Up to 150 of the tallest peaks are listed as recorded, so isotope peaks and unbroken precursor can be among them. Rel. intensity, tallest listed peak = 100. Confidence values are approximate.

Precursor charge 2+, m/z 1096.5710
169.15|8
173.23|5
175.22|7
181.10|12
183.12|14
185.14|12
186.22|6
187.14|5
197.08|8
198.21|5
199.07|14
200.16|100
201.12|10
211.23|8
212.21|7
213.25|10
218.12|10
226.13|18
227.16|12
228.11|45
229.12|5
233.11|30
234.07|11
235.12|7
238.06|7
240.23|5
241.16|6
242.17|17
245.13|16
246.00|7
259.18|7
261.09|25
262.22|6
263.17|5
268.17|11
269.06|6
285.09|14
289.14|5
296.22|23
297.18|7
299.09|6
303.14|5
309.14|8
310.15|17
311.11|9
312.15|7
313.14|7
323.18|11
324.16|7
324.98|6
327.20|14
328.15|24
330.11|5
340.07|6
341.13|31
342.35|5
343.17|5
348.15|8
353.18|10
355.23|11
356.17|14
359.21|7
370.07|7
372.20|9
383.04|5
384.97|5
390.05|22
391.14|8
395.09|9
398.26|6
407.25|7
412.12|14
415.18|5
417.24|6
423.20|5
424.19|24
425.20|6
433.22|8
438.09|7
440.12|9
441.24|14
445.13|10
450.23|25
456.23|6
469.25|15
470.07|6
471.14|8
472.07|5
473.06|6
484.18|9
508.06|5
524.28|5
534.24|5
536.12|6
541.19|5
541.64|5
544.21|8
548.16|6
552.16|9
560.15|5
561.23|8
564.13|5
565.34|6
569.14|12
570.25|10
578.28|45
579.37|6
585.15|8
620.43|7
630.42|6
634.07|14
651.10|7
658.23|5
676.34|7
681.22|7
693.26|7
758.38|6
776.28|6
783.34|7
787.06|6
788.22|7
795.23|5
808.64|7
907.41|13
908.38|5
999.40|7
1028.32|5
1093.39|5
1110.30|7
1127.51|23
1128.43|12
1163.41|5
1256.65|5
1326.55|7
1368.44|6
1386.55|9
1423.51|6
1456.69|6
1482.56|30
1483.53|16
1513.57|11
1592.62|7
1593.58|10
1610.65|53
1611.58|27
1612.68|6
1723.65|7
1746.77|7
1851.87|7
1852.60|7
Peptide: NIIAGLPGAEEGYTLDQFRK
Conf.: confident, 99%
Modifications: none | Precursor mass error: +0.1 ppm | Matched intensity: 35% | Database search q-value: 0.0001 | Neutral mass: 2191.127 Da
Peaks accounted for: a2 (200.16) | b2 (228.11) | y2-H2O (285.09) | y2 (303.14) | a3 (313.14) | b3-H2O (323.18) | b3 (341.13) | b4-NH3 (395.09) | b4 (412.12) | y3-NH3 (433.22) | a5 (441.24) | y3 (450.23) | b5 (469.25) | b5 M+1 (470.07) | y4-NH3 (561.23) | b6-NH3 (565.34) | y4 (578.28) | y4 M+1 (579.37) | y5-NH3 (676.34) | y5 (693.26) | y7 (907.41) | y7 M+1 (908.38) | y9 (1127.51) | y9 M+1 (1128.43) | y10 (1256.65) | b14 (1386.55) | y12 (1456.69) | y13 (1513.57) | y14-H2O (1592.62) | y14 (1610.65) | y14 M+1 (1611.58) | y17 (1851.87)

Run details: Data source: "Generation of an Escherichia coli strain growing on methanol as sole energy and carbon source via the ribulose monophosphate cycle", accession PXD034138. The sample was taken from Escherichia coli. Sample details: material: cells. The peptides come from proteins digested with trypsin. The instrument in this experiment was Orbitrap Fusion Lumos. Fragments were measured at unit resolution, so match them within 0.5 m/z.